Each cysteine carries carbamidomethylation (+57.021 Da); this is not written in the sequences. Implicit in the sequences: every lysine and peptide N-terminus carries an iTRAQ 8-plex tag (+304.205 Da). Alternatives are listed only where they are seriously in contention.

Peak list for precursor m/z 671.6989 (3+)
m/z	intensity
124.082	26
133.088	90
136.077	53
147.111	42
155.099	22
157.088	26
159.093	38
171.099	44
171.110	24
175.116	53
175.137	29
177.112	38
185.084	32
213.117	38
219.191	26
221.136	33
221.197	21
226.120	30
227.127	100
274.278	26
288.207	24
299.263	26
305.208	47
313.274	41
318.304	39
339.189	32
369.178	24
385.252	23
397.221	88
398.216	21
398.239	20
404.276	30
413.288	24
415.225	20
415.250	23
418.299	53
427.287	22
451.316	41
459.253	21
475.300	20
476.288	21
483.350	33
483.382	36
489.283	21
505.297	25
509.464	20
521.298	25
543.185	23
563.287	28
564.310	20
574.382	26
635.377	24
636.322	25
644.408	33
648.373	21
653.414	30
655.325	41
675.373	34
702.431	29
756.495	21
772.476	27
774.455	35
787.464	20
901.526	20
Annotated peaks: 175.116: y1 | 288.207: y2 | 505.297: b2 | 636.322: b3 | 644.408: y6 | 772.476: y7 | 901.526: y8-H2O
Potential peptides:
  AEMVGSNTFQSAVVIR - 90%
Modified residues: only the fixed ones | Elemental formula: C80[13C]7H145N24[15N]O27S | Calculated monoisotopic mass: 2012.0668 Da | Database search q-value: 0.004 | Source protein: VWFD domain-containing protein (FCGBP, A0ABI8AHQ9) | Residues: 141-156 | Organism: Felis catus | Neutral mass: 2012.075 Da | Order not shown by the fragments: A1-E2, V4-F9, S11-V14

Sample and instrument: Species sampled: Felis catus. Tissue lysed in urea/thiourea, trypsin digestion, 8-plex iTRAQ labelling, SCX into 20 fractions, nanoLC on C18, TripleTOF 5600 data-dependent acquisition. The sample: time: 7 days post-infection. Proteolytic enzyme: trypsin. The measurements were made on TripleTOF 5600.